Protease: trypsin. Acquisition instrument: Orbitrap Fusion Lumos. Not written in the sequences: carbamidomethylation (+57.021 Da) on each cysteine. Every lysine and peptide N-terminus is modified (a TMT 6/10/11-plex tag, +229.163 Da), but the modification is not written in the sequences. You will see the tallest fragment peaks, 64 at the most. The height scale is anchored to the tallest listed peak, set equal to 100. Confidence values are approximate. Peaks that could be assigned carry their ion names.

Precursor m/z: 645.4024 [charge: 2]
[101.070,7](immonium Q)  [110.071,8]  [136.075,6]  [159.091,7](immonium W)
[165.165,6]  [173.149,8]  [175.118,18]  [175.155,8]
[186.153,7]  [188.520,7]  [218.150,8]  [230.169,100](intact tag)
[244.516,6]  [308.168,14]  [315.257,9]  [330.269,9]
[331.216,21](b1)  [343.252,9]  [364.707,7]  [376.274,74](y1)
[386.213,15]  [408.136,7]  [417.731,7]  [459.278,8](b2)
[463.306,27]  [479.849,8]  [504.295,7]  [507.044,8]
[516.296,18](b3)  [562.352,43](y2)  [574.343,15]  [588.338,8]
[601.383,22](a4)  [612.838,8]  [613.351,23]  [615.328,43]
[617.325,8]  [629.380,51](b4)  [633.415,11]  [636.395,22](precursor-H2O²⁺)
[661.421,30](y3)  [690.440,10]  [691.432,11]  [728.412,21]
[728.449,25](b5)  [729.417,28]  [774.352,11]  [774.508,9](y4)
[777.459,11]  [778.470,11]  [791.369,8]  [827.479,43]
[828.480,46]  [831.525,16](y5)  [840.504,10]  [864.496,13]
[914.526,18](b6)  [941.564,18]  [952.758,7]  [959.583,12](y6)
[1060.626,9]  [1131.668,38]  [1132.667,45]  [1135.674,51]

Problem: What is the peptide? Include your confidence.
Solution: TQGIVWK, probability 0.99

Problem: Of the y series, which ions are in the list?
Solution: y1, y2, y3, y4, y5 and y6.